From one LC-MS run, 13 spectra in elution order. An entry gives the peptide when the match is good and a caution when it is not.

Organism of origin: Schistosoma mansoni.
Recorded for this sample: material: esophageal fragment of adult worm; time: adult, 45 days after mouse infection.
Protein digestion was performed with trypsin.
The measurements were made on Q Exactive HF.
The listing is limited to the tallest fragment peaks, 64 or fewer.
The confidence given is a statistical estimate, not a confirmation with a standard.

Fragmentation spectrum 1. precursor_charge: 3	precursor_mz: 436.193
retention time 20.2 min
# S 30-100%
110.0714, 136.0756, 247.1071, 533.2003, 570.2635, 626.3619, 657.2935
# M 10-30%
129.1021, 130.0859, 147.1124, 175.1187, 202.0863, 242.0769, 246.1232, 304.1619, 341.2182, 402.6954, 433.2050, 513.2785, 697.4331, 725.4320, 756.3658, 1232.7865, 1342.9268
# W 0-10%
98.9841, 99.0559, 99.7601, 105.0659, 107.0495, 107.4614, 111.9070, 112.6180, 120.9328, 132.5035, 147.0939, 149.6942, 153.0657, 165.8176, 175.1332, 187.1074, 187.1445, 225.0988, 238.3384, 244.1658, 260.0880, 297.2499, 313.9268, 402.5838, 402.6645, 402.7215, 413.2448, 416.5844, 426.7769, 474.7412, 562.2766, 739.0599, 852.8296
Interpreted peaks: y_1 at 175.1187; y_2 at 304.1619; y_3 at 433.2050; y_4 at 570.2635; y_5 at 657.2935; y_6 at 756.3658; b_5-H2O at 533.2003; VS internal at 187.1074; SH internal at 225.0988; GSD-H2O internal at 242.0769; GSD internal at 260.0880; imm. H at 110.0714; imm. Y at 136.0756
Best match: QYGSDVSHEER
Probability: 99%

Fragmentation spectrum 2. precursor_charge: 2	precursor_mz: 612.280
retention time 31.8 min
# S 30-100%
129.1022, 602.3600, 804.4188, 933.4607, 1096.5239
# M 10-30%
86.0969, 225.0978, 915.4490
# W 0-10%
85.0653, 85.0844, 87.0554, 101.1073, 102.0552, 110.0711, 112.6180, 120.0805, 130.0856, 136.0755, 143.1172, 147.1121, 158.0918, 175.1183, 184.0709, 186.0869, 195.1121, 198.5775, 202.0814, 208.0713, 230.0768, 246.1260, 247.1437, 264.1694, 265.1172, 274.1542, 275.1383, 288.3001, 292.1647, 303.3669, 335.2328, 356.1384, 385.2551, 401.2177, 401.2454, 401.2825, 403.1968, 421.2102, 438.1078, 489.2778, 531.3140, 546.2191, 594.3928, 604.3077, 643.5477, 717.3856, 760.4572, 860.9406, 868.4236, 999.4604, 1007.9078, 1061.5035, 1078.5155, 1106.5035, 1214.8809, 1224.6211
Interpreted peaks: y_1 at 147.1121; y_7 at 868.4236; y_8 at 999.4604; b_2 at 225.0978; b_3 at 356.1384; y_1-H2O at 129.1022; y_1-NH3 at 130.0856; imm. L/I at 86.0969; imm. K at 101.1073; imm. E at 102.0552; imm. H at 110.0711; imm. F at 120.0805
Best match: SHMFIEC[+57.0215]TAK
Probability: 90%
Probable co-eluting peptide: KYESDLSNLR [z=2] - y_1 at 175.1183; b_2 at 292.1647; b_3 at 421.2102; y_4 at 489.2778; y_5 at 602.3600; y_6 at 717.3856; y_7 at 804.4188; y_8 at 933.4607; y_9 at 1096.5239

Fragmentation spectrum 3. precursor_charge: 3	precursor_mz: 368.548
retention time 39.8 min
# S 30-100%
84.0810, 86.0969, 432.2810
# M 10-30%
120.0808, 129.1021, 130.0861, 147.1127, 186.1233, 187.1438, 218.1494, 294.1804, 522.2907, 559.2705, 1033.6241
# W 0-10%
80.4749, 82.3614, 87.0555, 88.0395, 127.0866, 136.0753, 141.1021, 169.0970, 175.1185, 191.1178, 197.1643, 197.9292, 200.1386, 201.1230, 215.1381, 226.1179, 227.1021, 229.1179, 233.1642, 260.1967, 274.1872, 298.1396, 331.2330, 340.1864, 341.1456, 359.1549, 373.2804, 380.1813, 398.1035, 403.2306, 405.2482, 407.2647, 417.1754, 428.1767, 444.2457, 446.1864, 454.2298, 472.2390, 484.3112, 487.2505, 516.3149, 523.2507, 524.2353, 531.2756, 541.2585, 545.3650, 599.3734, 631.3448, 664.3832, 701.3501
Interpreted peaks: y_1 at 147.1127; y_2 at 218.1494; y_3 at 331.2330; y_4 at 432.2810; y_5 at 545.3650; b_3 at 359.1549; b_4 at 446.1864; b_5 at 559.2705; y_1-H2O at 129.1021; y_1-NH3 at 130.0861; y_2-H2O at 200.1386; y_2-NH3 at 201.1230; b_2-H2O at 226.1179; b_2-NH3 at 227.1021; b_3-H2O at 341.1456; b_4-H2O at 428.1767; b_5-H2O at 541.2585; a_1 at 88.0395; a_5 at 531.2756; IT-CO internal at 187.1438; IT internal at 215.1381; KDSL internal at 444.2457; imm. K-NH3 at 84.0810; imm. L/I at 86.0969
Best match: DKDSLITLAK
Probability: 99%

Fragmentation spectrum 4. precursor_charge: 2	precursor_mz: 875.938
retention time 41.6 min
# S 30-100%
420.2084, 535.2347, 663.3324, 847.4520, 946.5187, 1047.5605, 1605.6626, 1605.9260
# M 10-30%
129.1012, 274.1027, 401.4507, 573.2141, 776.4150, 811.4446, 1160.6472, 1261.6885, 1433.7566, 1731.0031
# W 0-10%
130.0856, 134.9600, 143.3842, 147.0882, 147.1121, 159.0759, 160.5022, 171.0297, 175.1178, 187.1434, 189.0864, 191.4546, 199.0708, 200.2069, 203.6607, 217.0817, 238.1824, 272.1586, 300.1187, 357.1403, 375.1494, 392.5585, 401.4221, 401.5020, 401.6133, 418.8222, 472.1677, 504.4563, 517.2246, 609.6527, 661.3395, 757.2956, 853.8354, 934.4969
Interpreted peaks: y_1 at 147.1121; y_4 at 420.2084; y_5 at 535.2347; y_6 at 663.3324; y_7 at 776.4150; y_8 at 847.4520; y_9 at 946.5187; y_10 at 1047.5605; y_11 at 1160.6472; y_12 at 1261.6885; y_14 at 1433.7566; b_2 at 217.0817; b_4 at 375.1494; y_1-H2O at 129.1012; y_1-NH3 at 130.0856; y_5-H2O at 517.2246; b_2-H2O at 199.0708; b_3-H2O at 300.1187; b_4-H2O at 357.1403; b_5-H2O at 472.1677; b_6-H2O at 573.2141; a_2 at 189.0864; TG internal at 159.0759; TVA internal at 272.1586; TGD internal at 274.1027
Best match: DTTGDTITVALKDGSEK
Probability: 99%

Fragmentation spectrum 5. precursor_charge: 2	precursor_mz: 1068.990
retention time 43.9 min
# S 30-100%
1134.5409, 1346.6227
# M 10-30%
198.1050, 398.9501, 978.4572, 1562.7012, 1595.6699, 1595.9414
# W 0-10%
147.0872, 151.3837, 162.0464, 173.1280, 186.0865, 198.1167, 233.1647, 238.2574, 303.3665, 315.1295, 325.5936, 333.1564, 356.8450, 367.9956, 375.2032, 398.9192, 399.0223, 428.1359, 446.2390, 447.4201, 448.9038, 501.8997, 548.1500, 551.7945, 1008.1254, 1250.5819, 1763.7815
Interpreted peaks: y_10 at 978.4572; y_12 at 1134.5409; y_14 at 1346.6227; y_16 at 1562.7012; b_3 at 375.2032; b_4 at 446.2390; a_2 at 233.1647; NA internal at 186.0865; NAE internal at 315.1295; FNA internal at 333.1564
Best match: LFNAESEPDGVSSGGSNSLNR
Probability: 90%

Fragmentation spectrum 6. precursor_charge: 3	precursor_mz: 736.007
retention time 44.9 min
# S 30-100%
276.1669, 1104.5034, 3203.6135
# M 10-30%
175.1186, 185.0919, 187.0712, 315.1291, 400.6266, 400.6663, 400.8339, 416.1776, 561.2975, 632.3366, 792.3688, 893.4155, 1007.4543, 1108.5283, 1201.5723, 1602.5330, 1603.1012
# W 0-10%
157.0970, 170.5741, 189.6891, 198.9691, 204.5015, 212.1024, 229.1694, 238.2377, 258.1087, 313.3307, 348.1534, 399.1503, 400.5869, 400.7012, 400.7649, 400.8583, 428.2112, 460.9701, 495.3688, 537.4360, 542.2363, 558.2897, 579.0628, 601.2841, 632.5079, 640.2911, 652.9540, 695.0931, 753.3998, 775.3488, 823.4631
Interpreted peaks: y_1 at 175.1186; y_2 at 276.1669; y_5 at 561.2975; y_6 at 632.3366; y_7 at 792.3688; y_8 at 893.4155; y_9 at 1007.4543; y_10 at 1104.5034; y_11 at 1201.5723; y_11(2+) at 601.2841; y_7-NH3 at 775.3488; b_4-H2O at 399.1503; b_6-H2O at 640.2911; GV internal at 157.0970; PS internal at 185.0919; GE internal at 187.0712; PN internal at 212.1024; EQ internal at 258.1087; GEQ internal at 315.1291; YPS internal at 348.1534; TGEQ internal at 416.1776; GEQI internal at 428.2112
Best match: ETGEQIYPSPPNTC[+57.0215]AGVETR
Probability: 90%

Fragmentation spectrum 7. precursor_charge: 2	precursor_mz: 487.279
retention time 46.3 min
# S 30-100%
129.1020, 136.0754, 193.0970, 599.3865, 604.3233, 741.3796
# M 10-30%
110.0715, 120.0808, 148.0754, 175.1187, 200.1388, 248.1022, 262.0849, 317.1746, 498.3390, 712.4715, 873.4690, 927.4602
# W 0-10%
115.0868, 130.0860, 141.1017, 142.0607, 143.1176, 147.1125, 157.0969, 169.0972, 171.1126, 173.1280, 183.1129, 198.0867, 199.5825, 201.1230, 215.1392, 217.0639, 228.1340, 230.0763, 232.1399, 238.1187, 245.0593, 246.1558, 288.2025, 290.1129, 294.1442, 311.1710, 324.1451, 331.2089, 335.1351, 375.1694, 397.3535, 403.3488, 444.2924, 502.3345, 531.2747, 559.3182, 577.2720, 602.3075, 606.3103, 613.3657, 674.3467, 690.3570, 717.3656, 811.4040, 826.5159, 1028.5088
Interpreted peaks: y_1 at 175.1187; y_2 at 288.2025; y_4 at 502.3345; y_5 at 599.3865; y_6 at 712.4715; y_7 at 826.5159; b_2 at 262.0849; b_3 at 375.1694; b_2-CH4SO at 198.0867; b_2-NH3 at 245.0593; b_3-CH4SO at 311.1710
Best match: M[+15.9949]NLPLTLR
Probability: 99%

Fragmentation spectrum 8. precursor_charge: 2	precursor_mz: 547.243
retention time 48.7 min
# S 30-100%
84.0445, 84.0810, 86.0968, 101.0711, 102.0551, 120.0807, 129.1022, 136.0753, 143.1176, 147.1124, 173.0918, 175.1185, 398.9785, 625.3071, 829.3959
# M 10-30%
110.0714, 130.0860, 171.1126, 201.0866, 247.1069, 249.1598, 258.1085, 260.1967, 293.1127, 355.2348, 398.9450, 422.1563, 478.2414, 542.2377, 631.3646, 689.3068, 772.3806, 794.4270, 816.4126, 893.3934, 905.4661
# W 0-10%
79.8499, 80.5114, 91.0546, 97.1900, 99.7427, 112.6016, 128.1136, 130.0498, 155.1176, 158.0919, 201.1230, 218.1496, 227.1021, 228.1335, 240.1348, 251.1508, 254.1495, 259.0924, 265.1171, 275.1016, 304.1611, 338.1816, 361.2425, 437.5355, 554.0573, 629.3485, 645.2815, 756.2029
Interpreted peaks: y_1 at 175.1185; y_2 at 338.1816; y_4 at 542.2377; y_5 at 689.3068; y_7 at 893.3934; b_2 at 201.0866; b_3 at 258.1085; y_1-NH3 at 158.0919; y_4-CH4SO at 478.2414; y_5-CH4SO at 625.3071; y_6-CH4SO at 772.3806; y_7-CH4SO at 829.3959; a_2 at 173.0918; imm. E-H2O at 84.0445; imm. E at 102.0551; imm. F at 120.0807; imm. Y at 136.0753
Best match: AEGFFGM[+15.9949]YR
Probability: 99%

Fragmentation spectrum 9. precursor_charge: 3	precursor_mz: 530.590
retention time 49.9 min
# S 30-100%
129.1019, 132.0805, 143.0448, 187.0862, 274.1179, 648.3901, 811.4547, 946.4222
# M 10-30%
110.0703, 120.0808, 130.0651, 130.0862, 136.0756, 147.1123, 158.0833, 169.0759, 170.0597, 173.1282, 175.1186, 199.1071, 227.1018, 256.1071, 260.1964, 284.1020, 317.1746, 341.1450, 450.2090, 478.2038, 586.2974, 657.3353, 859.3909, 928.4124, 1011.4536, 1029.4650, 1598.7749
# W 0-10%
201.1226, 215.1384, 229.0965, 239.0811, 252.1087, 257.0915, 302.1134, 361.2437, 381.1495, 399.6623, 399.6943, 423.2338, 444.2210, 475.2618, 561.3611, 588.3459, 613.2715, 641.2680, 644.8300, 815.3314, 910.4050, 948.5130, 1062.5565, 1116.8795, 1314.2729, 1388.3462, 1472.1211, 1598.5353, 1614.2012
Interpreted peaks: y_1 at 147.1123; y_2 at 260.1964; y_3 at 361.2437; y_5 at 561.3611; y_6 at 648.3901; y_7 at 811.4547; y_8 at 948.5130; y_9 at 1062.5565; y_11(2+) at 644.8300; b_2 at 302.1134; y_1-H2O at 129.1019; y_1-NH3 at 130.0862; b_2-H2O at 284.1020; a_2 at 274.1179; PEN internal at 341.1450; ENH internal at 381.1495; PENH internal at 478.2038; PENHY internal at 641.2680; imm. H at 110.0703; imm. Y at 136.0756
Best match: DWPENHYSSLTLK
Probability: 98%

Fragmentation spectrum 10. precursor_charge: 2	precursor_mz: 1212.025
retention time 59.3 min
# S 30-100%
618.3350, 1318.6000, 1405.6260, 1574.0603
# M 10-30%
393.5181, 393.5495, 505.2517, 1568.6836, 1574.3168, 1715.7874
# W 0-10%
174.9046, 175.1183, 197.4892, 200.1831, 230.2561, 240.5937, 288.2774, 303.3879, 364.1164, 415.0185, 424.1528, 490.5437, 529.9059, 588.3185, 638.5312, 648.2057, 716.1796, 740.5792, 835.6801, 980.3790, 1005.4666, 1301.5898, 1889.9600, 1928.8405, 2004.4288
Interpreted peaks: y_1 at 175.1183; y_4 at 505.2517; y_5 at 618.3350; y_9 at 1005.4666; y_12 at 1318.6000; y_13 at 1405.6260; y_14 at 1568.6836; y_15 at 1715.7874; y_12-NH3 at 1301.5898; SM[+15.9949]E internal at 364.1164; M[+15.9949]EF internal at 424.1528
Best match: SGVTSM[+15.9949]EFYSPSENASDIGSWR
Probability: 90%

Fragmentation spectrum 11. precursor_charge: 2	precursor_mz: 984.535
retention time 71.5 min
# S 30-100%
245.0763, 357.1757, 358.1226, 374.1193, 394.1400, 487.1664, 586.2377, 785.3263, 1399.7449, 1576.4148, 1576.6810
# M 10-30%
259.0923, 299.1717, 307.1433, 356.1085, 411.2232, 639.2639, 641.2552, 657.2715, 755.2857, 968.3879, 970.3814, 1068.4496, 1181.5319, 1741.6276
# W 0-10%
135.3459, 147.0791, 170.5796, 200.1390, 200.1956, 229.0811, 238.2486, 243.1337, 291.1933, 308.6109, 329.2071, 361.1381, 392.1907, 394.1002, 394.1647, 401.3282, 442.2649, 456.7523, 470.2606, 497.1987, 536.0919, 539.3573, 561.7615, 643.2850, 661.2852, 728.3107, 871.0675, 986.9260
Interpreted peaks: y_5 at 539.3573; y_13 at 1399.7449; b_2 at 243.1337; b_3 at 357.1757; b_4 at 470.2606; a_4 at 442.2649
Best match: LENLVPADVYDISPVVPK
Probability: 90%

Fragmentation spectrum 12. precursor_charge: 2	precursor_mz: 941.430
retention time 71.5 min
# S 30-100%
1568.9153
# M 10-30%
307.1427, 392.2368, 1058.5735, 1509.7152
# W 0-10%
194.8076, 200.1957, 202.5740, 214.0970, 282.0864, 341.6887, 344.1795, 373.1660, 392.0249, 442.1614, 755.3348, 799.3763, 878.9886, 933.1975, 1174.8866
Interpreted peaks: y_2 at 307.1427; y_6 at 755.3348; y_13 at 1509.7152; b_2 at 373.1660
Best match: WWGLDLNNQYVADC[+57.0215]K
Probability: 60%
Could also be: another sequence or form (prob. 40%)

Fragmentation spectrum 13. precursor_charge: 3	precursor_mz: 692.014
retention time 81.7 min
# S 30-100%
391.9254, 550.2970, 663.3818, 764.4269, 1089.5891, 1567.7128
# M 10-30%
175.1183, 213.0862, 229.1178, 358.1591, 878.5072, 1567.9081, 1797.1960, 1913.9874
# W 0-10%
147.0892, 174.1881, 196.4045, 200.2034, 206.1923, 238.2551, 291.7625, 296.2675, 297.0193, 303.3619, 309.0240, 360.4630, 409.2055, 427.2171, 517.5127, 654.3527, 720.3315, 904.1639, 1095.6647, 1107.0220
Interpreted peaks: y_1 at 175.1183; y_4 at 550.2970; y_5 at 663.3818; y_6 at 764.4269; y_9 at 1089.5891; b_2 at 229.1178; b_3 at 358.1591; PDLT internal at 427.2171
Best match: IDEIVGDDGAPDLTIFLDR
Probability: 90%